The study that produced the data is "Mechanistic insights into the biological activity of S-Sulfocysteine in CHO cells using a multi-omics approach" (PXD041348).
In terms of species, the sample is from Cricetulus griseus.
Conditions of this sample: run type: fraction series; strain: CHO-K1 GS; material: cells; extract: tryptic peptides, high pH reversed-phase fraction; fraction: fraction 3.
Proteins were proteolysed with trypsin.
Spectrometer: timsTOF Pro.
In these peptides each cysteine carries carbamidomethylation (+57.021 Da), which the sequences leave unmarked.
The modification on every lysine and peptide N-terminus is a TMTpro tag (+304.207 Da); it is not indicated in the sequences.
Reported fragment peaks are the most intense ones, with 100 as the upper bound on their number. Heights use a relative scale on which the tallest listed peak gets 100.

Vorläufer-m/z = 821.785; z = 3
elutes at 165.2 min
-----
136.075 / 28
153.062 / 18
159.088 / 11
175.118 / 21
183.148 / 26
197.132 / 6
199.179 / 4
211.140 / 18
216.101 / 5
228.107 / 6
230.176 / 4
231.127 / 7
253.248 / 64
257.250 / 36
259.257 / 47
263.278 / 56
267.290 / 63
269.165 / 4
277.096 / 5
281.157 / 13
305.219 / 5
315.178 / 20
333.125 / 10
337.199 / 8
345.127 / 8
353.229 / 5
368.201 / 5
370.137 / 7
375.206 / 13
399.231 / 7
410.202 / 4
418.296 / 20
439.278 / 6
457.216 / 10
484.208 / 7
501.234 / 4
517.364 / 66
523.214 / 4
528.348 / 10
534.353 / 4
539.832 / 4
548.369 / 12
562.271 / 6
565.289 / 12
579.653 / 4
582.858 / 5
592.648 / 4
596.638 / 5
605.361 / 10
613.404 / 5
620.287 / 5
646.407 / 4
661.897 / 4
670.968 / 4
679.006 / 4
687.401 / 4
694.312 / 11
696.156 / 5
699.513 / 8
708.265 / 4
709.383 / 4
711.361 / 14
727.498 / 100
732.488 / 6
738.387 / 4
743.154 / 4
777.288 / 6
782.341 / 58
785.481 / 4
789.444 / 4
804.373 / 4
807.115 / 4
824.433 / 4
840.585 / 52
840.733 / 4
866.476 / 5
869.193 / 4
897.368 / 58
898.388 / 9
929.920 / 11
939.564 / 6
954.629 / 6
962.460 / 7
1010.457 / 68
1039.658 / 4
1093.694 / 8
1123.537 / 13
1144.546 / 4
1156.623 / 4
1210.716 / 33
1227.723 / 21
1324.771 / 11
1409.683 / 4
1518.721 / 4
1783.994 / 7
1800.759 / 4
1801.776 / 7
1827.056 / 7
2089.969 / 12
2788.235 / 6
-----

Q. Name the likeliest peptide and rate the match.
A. LVPLLNTGDIIIDGGNSEYR
Match confidence: 0.99

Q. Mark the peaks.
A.
mz,ion
136.075,immonium Y
175.118,y1
418.296,b1
517.364,b2
562.271,y10++
727.498,b4
782.341,y7
840.585,b5
897.368,y8
954.629,b6
1010.457,y9
1123.537,y10
1227.723,b9